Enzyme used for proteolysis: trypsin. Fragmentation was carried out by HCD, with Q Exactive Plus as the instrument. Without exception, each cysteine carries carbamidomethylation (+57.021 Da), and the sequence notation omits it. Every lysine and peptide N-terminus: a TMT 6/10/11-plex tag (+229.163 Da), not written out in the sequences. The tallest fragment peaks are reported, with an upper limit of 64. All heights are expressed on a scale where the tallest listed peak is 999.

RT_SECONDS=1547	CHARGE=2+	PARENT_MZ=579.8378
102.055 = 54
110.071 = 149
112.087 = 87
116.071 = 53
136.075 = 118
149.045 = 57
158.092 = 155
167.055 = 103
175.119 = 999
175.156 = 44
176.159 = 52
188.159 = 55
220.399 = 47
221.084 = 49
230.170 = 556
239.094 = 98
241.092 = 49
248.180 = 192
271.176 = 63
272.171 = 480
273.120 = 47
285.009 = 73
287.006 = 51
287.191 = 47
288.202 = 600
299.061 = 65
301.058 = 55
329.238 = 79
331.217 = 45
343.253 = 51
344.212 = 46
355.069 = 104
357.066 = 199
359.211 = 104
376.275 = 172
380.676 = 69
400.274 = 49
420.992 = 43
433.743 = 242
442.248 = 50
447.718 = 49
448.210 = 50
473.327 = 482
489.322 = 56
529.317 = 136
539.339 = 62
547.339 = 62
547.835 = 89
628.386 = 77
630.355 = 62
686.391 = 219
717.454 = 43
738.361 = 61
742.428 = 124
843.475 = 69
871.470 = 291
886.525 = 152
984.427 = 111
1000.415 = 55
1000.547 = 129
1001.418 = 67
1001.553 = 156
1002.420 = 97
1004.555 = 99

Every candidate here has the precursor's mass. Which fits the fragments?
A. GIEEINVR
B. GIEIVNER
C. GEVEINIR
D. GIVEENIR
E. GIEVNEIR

Answer E: GIEVNEIR. The b and y ions that match come to 5 for A, 5 for B, 4 for C, 6 for D and 9 for E.

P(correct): 99%
Peak assignments:
y1	175.119
y2	288.202
y5	630.355
b1	287.191
b2	400.274
b3	529.317
b4	628.386
b5	742.428
b6	871.470
y1-NH3	158.092
y2-NH3	271.176
a6	843.475
imm E	102.055
imm R-NH3	112.087
cleaved tag	230.170